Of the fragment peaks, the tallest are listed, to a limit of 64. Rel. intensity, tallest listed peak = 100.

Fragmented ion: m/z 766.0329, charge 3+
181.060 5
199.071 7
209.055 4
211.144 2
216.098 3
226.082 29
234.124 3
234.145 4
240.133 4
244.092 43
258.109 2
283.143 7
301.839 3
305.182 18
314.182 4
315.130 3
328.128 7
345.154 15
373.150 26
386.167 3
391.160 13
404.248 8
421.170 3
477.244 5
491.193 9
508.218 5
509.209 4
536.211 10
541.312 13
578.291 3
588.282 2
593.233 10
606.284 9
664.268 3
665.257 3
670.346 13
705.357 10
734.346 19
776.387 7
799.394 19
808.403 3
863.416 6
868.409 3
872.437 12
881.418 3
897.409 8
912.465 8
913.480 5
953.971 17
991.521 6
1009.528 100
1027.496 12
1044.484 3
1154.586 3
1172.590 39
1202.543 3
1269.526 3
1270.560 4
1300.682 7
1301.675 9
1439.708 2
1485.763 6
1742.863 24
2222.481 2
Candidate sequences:
#1 ENFYGAEGQKYPLEEHVASK - almost certain, 99%
Mass error: -1.7 ppm
Share of listed intensity explained: 72%
Cleavages seen: 14 of 19
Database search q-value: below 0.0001
Protein's organism: Sordaria macrospora
Precursor neutral mass: 2295.077 Da
Fragment assignments: y2 at 234.145, y3 at 305.182, y4 at 404.248, y5 at 541.312, y6 at 670.346, y7 at 799.394, y8 at 912.465, y9 at 1009.528, y10 at 1172.590, y11 at 1300.682, y13 at 1485.763, y16 at 1742.863, b2 at 244.092, b3 at 391.160, y9-H2O at 991.521, y10-H2O at 1154.586, y10-NH3 2+ at 578.291, y16-NH3 2+ at 863.416, b2-H2O at 226.082, b3-H2O at 373.150, b4-H2O at 536.211, b5-H2O at 593.233, b6-H2O at 664.268, b6-NH3 at 665.257, a2 at 216.098, int(PL) at 211.144, int(GAE) at 258.109, int(GQK) at 314.182, int(EGQ) at 315.130, int(AEGQ) at 386.167, int(YGAE) at 421.170, int(GQKY) at 477.244, int(PLEEH) at 606.284, int(PLEEHV) at 705.357, y11 13C at 1301.675

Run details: The origin of the sample is Sordaria macrospora. The sample: strain: R19027 (wild type); genotype: wild type; genome: PRJNA391581; material: mycelium; time: 7 days; medium: BMM liquid medium; method: trypsin digestion, pH 8. The peptides come from proteins digested with trypsin.